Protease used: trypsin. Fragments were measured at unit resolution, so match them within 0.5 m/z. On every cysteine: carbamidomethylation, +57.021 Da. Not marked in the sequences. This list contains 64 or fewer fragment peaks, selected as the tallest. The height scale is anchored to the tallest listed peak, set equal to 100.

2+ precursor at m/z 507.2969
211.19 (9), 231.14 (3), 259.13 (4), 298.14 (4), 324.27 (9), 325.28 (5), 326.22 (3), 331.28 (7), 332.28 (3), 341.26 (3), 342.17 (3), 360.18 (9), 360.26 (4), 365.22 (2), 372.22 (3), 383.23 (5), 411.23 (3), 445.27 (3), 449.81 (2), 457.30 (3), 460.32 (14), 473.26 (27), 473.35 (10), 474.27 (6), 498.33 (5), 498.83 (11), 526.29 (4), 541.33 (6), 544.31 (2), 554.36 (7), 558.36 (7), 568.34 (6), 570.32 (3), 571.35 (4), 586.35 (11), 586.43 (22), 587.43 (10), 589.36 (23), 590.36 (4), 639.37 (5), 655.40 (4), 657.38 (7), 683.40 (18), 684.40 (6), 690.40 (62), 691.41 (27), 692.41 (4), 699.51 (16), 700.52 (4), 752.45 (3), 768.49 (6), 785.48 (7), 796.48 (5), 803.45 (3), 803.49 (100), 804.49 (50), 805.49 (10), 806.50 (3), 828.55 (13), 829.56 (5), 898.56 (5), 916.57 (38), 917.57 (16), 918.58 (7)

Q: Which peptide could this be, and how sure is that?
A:
1. PLLTEELAK (confident)

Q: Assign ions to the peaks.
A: 211.19 = b2, 324.27 = b3, 331.28 = y3, 460.32 = y4, 554.36 = b5, 571.35 = y5-18, 589.36 = y5, 590.36 = y5 iso1, 655.40 = a6, 683.40 = b6, 684.40 = b6 iso1, 690.40 = y6, 691.41 = y6 iso1, 768.49 = a7, 785.48 = y7-18, 796.48 = b7, 803.49 = y7, 804.49 = y7 iso1, 898.56 = y8-18, 916.57 = y8, 917.57 = y8 iso1

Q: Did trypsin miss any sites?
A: None present.